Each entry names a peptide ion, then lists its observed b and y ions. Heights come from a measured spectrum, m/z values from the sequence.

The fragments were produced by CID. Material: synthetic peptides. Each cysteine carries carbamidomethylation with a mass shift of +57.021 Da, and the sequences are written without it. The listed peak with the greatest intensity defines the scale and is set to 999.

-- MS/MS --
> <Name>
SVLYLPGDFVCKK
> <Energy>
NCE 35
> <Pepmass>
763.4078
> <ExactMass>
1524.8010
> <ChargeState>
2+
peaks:
275.208 7 <y2>
300.192 67 <b3>
427.215 3 <y7^2>
435.238 64 <y3>
463.255 124 <b4>
475.742 49 <y8^2>
532.284 52 <y9^2>
534.307 20 <y4>
576.339 62 <b5>
613.816 91 <y10^2>
670.358 197 <y11^2>
673.392 18 <b6>
681.375 73 <y5>
690.355 23 <b12^2>
730.413 11 <b7>
796.402 15 <y6>
845.440 12 <b8>
853.424 34 <y7>
950.476 999 <y8>
992.509 8 <b9>
1063.560 174 <y9>
1091.577 8 <b10>
1226.624 57 <y10>
1251.608 8 <b11>
1339.708 14 <y11>
1379.703 11 <b12>
1438.776 1 <y12>

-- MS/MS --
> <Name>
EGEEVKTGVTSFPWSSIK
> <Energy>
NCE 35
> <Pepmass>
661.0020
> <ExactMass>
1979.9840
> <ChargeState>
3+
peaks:
187.071 1 <b2>
260.197 10 <y2>
310.674 5 <y5^2>
316.114 14 <b3>
347.229 17 <y3>
359.200 246 <y6^2>
387.187 14 <b7^2>
432.734 119 <y7^2>
434.261 26 <y4>
445.157 16 <b4>
465.232 4 <b9^2>
476.250 20 <y8^2>
515.756 21 <b10^2>
526.774 183 <y9^2>
544.225 70 <b5>
559.272 67 <b11^2>
576.308 20 <y10^2>
604.819 23 <y11^2>
620.340 70 <y5>
632.806 184 <b12^2>
655.343 33 <y12^2>
672.320 18 <b6>
681.333 2 <b13^2>
717.393 999 <y6>
719.390 200 <y13^2>
768.925 51 <y14^2>
773.368 8 <b7>
774.372 27 <b14^2>
817.888 7 <b15^2>
830.389 16 <b8>
833.446 87 <y15^2>
861.404 16 <b16^2>
864.461 184 <y7>
897.967 10 <y16^2>
917.947 27 <b17^2>
926.478 11 <y17^2>
929.457 39 <b9>
951.493 146 <y8>
1030.505 17 <b10>
1052.541 58 <y9>
1117.537 21 <b11>
1264.606 19 <b12>
1309.679 1 <y12>

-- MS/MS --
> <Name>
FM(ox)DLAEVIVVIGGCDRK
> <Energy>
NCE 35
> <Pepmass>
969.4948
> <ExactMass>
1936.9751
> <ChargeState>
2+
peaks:
295.111 35 <b2>
303.214 108 <y2>
410.138 99 <b3>
418.241 19 <y3>
502.271 20 <y9^2>
523.222 68 <b4>
558.813 77 <y10^2>
578.271 76 <y4>
594.259 84 <b5>
608.348 71 <y11^2>
635.293 175 <y5>
672.869 28 <y12^2>
692.314 999 <y6>
708.387 78 <y13^2>
723.302 133 <b6>
764.929 377 <y14^2>
805.398 739 <y7>
822.370 432 <b7>
822.443 432 <y15^2>
895.961 150 <y16^2>
896.442 224 <b16^2>
904.467 986 <y8>
935.454 472 <b8>
1003.535 661 <y9>
1034.523 364 <b9>
1116.619 620 <y10>
1133.591 346 <b10>
1215.688 404 <y11>
1246.675 145 <b11>
1303.697 91 <b12>
1344.730 360 <y12>
1360.718 34 <b13>
1415.767 229 <y13>
1520.749 23 <b14>
1528.852 45 <y14>
1635.776 74 <b15>
1643.879 101 <y15>
1790.914 48 <y16>
1791.877 85 <b16>

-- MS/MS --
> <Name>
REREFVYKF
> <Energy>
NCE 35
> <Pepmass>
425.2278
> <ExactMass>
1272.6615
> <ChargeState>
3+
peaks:
143.579 1 <b2^2>
147.594 8 <y2^2>
166.086 999 <y1>
229.126 3 <y3^2>
278.660 19 <y4^2>
286.151 278 <b2>
294.181 86 <y2>
352.194 18 <y5^2>
359.685 55 <b5^2>
409.219 269 <b6^2>
416.716 24 <y6^2>
442.252 48 <b3>
457.245 59 <y3>
494.766 48 <y7^2>
559.287 17 <y8^2>
571.295 14 <b4>
703.381 38 <y5>
718.363 10 <b5>
817.432 28 <b6>
832.424 11 <y6>
980.495 15 <b7>